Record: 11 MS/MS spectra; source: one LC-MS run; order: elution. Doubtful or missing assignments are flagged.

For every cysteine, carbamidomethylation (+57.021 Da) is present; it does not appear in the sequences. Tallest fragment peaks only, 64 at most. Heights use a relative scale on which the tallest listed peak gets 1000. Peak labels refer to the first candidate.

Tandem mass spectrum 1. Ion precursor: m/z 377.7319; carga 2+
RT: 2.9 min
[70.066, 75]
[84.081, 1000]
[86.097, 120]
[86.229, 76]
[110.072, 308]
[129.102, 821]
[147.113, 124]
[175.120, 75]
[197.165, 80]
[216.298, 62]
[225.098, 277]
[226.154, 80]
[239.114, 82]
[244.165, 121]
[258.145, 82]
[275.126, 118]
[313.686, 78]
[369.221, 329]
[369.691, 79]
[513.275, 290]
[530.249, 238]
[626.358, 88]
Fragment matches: nothing assigned
Peptide: no confident match

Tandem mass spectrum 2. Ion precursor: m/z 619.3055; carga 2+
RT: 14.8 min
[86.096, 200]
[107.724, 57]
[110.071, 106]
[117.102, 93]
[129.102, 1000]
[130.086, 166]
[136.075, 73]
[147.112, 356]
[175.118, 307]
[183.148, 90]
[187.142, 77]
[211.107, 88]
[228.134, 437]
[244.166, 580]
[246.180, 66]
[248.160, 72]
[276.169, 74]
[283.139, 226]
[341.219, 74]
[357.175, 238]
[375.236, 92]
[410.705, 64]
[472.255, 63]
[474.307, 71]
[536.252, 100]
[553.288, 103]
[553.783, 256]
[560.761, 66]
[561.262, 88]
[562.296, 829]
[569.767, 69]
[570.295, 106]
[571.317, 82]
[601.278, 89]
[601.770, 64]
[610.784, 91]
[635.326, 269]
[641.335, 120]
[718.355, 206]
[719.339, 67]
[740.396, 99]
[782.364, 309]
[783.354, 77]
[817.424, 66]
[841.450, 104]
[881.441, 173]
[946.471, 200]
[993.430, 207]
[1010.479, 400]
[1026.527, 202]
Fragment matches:
129.102  y1-H2O
130.086  y1-NH3
147.112  y1
211.107  b2-NH3
228.134  b2
357.175  b3
560.761  y11-H2O^2
561.262  y11-NH3^2
569.767  y11^2
610.784  precursor-NH3^2
635.326  y7
782.364  y8
881.441  y9
1010.479  y10
Peptide: VQEVM[Oxidation]SSAATAK
How sure: probable
Other possibilities: none found
PTMs: oxidation on M5; Bonds covered: 6 of 11; From protein: CCHC-type domain-containing protein (100679470, A0A7M7LKW9)
Likely also present: IPGQTVAHANTK, charge 2, m/z 618.84; its peaks: y2 248.160, y5 570.295, y6 641.335, y7 740.396, y8 841.450, y10 1026.527

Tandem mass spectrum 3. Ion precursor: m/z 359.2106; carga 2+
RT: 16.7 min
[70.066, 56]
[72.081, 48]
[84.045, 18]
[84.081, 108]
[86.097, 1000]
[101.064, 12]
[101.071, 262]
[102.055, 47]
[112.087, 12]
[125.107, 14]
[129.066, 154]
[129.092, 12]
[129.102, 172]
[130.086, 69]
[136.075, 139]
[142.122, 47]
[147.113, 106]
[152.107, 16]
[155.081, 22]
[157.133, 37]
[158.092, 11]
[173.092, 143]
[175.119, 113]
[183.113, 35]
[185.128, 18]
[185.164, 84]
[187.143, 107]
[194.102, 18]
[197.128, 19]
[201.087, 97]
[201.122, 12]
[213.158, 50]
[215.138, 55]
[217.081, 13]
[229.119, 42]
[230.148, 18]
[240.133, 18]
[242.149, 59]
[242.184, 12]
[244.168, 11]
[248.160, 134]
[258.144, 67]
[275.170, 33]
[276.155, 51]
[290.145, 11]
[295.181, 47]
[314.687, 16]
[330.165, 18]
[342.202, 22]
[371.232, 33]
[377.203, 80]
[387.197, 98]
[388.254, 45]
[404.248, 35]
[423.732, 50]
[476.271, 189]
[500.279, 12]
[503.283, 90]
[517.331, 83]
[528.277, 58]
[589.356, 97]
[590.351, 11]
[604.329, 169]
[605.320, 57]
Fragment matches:
72.081  immonium V
84.045  immonium E-H2O
84.081  immonium K-NH3
86.097  immonium L/I
101.071  a2
102.055  immonium E
129.066  b2
129.102  y1-H2O
130.086  y1-NH3
147.113  y1
157.133  AL-CO internal
185.128  AL internal
185.164  LV-CO internal
201.122  VE-CO internal
213.158  LV internal
229.119  VE internal
230.148  y2-H2O
242.149  b3
248.160  y2
295.181  y5^2
330.165  VET internal
342.202  LVE internal
377.203  y3
476.271  y4
589.356  y5
Peptide: GALVETK
How sure: favoured
Other possibilities: none found

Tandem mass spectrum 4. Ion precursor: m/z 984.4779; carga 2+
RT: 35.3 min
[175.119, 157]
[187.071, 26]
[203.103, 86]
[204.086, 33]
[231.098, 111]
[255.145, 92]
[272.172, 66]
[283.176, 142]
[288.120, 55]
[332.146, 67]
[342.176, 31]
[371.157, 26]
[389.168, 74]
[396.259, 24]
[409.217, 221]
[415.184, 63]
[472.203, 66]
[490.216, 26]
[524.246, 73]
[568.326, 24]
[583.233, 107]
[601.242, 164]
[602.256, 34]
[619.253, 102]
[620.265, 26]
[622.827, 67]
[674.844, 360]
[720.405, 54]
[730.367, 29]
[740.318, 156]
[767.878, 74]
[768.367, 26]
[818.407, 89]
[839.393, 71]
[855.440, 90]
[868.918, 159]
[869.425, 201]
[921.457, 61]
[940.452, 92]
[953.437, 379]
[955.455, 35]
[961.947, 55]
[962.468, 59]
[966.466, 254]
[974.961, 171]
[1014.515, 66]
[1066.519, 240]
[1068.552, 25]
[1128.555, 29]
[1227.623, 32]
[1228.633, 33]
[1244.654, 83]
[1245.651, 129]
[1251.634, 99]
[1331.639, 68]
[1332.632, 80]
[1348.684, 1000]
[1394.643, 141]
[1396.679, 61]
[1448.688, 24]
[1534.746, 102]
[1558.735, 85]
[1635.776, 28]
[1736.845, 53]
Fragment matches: nothing assigned
Peptide: none found

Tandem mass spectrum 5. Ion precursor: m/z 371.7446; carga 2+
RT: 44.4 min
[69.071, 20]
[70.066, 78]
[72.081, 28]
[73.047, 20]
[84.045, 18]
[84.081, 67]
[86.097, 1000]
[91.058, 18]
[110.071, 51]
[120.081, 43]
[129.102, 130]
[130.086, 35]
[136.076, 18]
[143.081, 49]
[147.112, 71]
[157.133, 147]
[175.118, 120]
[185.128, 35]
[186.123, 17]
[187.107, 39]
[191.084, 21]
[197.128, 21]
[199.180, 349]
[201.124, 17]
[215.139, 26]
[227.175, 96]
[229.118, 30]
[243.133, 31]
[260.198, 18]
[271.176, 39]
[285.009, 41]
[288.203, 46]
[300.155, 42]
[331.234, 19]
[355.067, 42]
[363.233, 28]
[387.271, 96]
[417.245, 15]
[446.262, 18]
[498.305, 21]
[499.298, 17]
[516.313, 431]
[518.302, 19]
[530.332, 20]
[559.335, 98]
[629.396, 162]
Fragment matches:
84.081  immonium K-NH3
86.097  immonium L/I
129.102  y1-H2O
130.086  y1-NH3
147.112  y1
157.133  AI-CO internal
185.128  AI internal
199.180  a2
201.124  y2-NH3
227.175  b2
331.234  y3
363.233  precursor-NH3^2
516.313  y5
629.396  y6
Peptide: LINAIAK
How sure: uncertain
Other possibilities: none found

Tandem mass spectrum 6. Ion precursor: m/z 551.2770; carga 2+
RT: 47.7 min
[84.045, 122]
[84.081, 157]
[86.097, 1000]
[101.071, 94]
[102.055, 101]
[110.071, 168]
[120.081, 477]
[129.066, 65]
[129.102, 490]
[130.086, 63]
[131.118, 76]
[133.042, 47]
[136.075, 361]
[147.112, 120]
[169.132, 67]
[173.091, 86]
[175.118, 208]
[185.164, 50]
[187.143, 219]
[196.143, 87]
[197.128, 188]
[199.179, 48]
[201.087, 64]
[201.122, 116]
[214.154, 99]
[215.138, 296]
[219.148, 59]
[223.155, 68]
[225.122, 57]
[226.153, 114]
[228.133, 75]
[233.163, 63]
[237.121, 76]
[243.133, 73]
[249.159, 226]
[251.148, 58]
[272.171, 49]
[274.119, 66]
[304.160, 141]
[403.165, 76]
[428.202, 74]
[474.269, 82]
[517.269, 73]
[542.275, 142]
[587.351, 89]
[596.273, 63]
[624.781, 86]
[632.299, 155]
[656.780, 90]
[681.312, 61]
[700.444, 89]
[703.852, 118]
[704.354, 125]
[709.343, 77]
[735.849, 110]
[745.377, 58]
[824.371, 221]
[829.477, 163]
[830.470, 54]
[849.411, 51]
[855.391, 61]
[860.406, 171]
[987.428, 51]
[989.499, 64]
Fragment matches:
84.045  immonium Q-NH3
86.097  immonium L/I
101.071  a1
175.118  y1
214.154  a2
225.122  b2-NH3
517.269  y4
542.275  precursor-H2O^2
632.299  y5
745.377  y6
860.406  y7
Peptide: QIDLDDNLR
How sure: probable
Other possibilities: none found
PTMs: none; Bonds covered: 5 of 8; From protein: Uncharacterized protein (A0A7M7GLF6)
Likely also present: ICELLTTPR, charge 2, m/z 551.80; its peaks: y2 272.171, b2 274.119, b3 403.165, y5 587.351, y7 829.477, y8 989.499

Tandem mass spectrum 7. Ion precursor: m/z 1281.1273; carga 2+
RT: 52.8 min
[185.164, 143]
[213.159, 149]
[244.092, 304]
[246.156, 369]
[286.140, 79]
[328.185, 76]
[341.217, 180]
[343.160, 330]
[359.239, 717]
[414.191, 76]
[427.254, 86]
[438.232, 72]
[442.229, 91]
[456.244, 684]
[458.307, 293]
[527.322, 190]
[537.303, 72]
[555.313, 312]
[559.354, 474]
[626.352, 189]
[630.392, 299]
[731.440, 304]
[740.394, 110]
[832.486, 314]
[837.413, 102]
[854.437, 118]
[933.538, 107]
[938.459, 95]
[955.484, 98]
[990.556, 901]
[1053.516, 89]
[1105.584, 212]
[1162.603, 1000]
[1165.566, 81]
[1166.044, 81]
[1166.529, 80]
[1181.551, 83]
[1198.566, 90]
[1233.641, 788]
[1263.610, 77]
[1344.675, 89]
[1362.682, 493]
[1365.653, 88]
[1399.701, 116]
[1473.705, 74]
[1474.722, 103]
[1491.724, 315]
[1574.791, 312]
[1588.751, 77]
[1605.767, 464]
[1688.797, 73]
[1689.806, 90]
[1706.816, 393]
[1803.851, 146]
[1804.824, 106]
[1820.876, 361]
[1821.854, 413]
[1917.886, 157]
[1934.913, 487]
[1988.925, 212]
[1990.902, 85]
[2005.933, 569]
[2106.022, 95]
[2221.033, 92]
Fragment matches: nothing assigned
Peptide: no reliable match

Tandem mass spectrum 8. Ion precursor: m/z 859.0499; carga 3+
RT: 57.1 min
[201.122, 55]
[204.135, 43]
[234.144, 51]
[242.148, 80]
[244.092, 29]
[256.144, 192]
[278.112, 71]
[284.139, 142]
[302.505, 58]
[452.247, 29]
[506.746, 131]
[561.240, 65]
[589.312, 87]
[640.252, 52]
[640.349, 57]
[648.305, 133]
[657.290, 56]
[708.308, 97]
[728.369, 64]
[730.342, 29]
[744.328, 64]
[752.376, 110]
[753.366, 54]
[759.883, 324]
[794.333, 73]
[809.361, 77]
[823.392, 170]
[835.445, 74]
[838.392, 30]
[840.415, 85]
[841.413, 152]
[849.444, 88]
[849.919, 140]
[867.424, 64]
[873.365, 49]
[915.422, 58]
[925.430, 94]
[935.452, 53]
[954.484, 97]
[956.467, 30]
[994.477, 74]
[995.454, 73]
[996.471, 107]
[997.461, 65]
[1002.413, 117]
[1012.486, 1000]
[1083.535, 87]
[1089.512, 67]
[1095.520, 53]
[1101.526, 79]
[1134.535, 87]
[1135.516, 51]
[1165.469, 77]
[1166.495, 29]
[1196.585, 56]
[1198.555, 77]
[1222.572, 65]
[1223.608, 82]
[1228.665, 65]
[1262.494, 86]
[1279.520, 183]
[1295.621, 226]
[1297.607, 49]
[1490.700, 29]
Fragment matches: nothing assigned
Peptide: unassigned

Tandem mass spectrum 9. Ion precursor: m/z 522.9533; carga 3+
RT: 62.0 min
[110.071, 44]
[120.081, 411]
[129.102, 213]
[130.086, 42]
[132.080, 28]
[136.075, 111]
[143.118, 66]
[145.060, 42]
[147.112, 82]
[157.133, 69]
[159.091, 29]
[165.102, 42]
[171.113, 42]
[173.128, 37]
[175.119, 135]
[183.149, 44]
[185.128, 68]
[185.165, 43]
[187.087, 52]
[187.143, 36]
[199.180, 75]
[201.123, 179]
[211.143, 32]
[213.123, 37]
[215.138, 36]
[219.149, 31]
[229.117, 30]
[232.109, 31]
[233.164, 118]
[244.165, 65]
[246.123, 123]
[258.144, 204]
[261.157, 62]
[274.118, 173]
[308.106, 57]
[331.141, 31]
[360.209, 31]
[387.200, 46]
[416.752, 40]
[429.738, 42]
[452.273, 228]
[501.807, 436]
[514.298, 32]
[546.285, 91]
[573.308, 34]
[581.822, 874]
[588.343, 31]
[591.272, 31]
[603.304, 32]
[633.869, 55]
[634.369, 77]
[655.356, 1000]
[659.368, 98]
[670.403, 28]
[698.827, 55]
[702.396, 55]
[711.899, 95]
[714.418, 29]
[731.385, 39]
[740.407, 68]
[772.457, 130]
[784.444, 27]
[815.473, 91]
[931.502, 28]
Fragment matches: nothing assigned
Peptide: unknown

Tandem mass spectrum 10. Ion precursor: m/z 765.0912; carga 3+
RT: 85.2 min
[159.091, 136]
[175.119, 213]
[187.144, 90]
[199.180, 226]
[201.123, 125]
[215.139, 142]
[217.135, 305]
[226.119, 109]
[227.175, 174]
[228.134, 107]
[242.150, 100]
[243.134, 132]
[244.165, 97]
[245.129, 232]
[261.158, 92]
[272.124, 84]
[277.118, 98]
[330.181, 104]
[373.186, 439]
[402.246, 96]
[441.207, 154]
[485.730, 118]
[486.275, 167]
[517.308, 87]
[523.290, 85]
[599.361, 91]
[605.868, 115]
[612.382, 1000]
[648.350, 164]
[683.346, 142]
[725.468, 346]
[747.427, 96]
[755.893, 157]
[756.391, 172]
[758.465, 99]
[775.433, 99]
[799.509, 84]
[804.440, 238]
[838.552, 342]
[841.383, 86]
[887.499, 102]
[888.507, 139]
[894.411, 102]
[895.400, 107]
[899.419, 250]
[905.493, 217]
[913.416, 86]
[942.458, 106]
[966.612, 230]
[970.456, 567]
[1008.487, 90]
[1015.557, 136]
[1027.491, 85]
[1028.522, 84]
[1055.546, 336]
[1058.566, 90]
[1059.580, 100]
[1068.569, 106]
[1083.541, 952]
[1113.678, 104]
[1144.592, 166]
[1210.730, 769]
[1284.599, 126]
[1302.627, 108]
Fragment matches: nothing assigned
Peptide: no confident match

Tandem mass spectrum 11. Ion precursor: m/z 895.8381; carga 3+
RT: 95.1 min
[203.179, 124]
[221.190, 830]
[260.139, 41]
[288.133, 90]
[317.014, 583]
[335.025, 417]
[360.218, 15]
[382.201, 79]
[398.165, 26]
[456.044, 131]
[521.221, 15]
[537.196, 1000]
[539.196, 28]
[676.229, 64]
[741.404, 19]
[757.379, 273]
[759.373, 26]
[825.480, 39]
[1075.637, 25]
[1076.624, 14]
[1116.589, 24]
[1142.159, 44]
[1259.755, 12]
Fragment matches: nothing assigned
Peptide: none found

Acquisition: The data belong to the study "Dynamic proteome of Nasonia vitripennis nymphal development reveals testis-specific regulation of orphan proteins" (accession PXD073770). This sample is of Nasonia vitripennis origin. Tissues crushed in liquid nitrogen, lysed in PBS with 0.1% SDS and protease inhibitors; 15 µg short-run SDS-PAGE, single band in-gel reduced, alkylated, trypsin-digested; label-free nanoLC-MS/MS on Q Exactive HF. Proteins were proteolysed with trypsin. Instrument = Q Exactive HF.